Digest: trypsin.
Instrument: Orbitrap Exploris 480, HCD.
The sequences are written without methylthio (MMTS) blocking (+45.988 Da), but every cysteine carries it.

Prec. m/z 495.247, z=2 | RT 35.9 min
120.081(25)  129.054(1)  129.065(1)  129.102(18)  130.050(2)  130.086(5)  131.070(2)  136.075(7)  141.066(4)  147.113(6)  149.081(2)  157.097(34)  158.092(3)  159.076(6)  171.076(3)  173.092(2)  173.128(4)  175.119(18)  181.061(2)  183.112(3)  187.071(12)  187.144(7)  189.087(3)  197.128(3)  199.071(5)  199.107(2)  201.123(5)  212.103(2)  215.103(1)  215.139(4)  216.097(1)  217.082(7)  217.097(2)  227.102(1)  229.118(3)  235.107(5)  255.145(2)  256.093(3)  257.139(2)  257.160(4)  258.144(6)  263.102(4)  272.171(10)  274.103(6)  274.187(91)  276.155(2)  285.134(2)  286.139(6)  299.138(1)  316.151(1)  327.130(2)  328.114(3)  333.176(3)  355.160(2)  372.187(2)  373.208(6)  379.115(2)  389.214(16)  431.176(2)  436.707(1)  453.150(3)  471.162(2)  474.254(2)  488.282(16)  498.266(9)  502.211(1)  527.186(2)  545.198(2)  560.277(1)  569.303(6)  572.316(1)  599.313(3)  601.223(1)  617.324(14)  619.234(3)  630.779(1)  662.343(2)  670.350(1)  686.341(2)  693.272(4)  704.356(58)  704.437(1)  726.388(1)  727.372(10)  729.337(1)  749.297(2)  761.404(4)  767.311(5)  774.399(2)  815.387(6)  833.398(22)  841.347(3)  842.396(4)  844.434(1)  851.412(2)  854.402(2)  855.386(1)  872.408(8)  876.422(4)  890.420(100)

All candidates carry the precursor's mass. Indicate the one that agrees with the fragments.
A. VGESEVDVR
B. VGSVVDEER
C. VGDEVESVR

Choice A (VGESEVDVR).

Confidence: confident, 99%
Identified fragments:
- 890.420: y8
- 274.187: y2
- 704.356: y6
- 157.097: b2
- 833.398: y7
- 129.102: a2
- 175.119: y1
- 389.214: y3
- 488.282: y4
- 617.324: y5
- 187.071: GE internal
- 872.408: y8-H2O
- 217.082: ES internal
- 286.139: b3
- 159.076: GE-CO internal
- 258.144: a3
- 274.103: GES internal
- 199.071: ES-H2O internal
- 201.123: EV-CO internal
- 257.160: y2-NH3
- 599.313: y5-H2O
- 158.092: y1-NH3
- 229.118: EV internal
- 256.093: GES-H2O internal
- 189.087: ES-CO internal
- 355.160: b4-H2O
- 372.187: y3-NH3
- 686.341: y6-H2O
- 431.176: SEVD internal
- 436.707: y8-H2O++
- 215.103: VD internal
- 316.151: SEV internal
- 502.211: b5